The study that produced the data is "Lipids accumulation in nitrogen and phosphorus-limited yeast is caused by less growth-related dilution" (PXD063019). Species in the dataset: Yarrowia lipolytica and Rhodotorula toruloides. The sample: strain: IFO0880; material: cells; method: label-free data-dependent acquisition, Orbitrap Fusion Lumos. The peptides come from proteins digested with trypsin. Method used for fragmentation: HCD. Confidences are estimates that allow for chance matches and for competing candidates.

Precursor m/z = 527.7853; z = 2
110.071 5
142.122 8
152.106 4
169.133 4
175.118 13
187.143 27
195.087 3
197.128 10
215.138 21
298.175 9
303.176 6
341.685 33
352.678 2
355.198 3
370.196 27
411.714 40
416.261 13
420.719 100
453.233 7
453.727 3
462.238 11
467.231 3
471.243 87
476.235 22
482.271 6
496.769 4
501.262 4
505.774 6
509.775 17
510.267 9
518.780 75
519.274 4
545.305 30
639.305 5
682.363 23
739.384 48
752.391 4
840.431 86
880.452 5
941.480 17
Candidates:
1. LTTGHELQR [99%]
Modified residues: none; Theoretical neutral mass: 1053.5567 Da; Error: -0.6 ppm; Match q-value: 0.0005; Residues the ladder does not order: none
Assigned peaks: imm H (110.071), y1 (175.118), a2 (187.143), internal GH (195.087), b2-H2O (197.128), b2 (215.138), b3-H2O (298.175), y2 (303.176), y5++ (341.685), b4-H2O (355.198), y6++ (370.196), y7-H2O++ (411.714), y3 (416.261), y7++ (420.719), y8-H2O++ (462.238), y8++ (471.243), a5 (482.271), b5 (510.267), prec-H2O++ (518.780), prec-NH3++ (519.274), y4 (545.305), b6 (639.305), y5 (682.363), y6 (739.384), b7 (752.391), y7 (840.431), b8 (880.452), y8 (941.480)